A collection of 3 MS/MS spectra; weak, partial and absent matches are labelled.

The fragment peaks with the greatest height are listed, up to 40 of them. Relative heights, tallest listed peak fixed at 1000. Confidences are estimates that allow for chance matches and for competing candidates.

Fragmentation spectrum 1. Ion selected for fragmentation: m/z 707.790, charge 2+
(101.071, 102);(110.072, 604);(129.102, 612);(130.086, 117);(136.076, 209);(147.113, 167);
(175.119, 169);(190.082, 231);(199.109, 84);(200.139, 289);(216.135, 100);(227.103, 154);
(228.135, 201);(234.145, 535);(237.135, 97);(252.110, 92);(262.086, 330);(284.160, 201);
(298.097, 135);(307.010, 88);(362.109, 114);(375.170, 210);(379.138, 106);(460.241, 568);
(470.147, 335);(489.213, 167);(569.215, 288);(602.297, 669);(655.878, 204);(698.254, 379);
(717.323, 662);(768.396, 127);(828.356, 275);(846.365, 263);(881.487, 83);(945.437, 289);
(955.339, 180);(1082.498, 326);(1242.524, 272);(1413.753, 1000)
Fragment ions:
717.323: y6
129.102: y1-H2O
110.072: imm H
460.241: y4
234.145: y2
698.254: b5
470.147: b3
1082.498: y9
945.437: y8
569.215: b4
828.356: y7-H2O
1242.524: y10
846.365: y7
955.339: b7
147.113: y1
227.103: internal EP
298.097: internal C(+57.02)H
130.086: y1-NH3
216.135: y2-H2O
237.135: internal HV
199.109: internal EP-CO
What it could be:
* (+57.02)-DC(+57.02)HVEPC(+57.02)PESK (70%)
* D(+57.02)C(+57.02)HVEPC(+57.02)PESK (20%)
Too few site-determining ions to place the modification firmly.

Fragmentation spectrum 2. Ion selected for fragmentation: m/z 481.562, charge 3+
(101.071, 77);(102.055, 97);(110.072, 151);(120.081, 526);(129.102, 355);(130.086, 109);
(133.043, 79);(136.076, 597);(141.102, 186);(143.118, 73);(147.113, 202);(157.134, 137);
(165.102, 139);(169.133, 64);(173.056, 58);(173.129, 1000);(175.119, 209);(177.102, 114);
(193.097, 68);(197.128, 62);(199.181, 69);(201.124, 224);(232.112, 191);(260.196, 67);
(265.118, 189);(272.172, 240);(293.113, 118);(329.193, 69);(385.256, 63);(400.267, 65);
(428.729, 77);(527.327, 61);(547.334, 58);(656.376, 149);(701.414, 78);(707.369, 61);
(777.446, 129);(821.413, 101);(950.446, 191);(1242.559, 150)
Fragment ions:
173.129: a2
136.076: imm Y
120.081: imm F
272.172: y2
201.124: b2
175.119: y1
950.446: y7
265.118: internal YE-CO
1242.559: y9
293.113: internal YE
821.413: y6
102.055: imm E
133.043: imm C(cam)
400.267: y3
707.369: y5
547.334: y4
What it could be:
* SIYEENC(+57.02)FKPR (99%)
Bond coverage: 8 of 10
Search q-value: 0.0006
Residues whose order the peaks leave open: S1-I2, Y3-E4

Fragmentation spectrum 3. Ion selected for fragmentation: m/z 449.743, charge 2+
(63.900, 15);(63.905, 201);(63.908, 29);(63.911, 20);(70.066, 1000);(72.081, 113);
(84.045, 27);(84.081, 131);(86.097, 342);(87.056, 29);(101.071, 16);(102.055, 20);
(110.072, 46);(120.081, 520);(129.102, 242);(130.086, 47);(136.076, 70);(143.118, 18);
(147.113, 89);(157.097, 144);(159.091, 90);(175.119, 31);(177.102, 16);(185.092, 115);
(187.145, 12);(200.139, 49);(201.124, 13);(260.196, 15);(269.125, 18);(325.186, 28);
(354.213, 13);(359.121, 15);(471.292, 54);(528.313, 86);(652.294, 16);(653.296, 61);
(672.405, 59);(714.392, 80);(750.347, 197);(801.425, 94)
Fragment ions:
70.066: imm P
86.097: imm L/I
129.102: y1-H2O
157.097: a2
84.081: imm K-NH3
185.092: b2
801.425: y7
159.091: imm W
147.113: y1
528.313: y5
714.392: y6
471.292: y4
130.086: y1-NH3
87.056: imm N
325.186: internal PNI
269.125: internal GPN
260.196: y2
What it could be:
* PSWGPNIK (99%)
Bond coverage: 6 of 7
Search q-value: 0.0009
Residues whose order the peaks leave open: P5-N6

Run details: Sample origin: Mus musculus. Digested with trypsin. Measured on timsTOF. Fragment peaks have been charge-reduced to 1+ wherever their charge could be determined.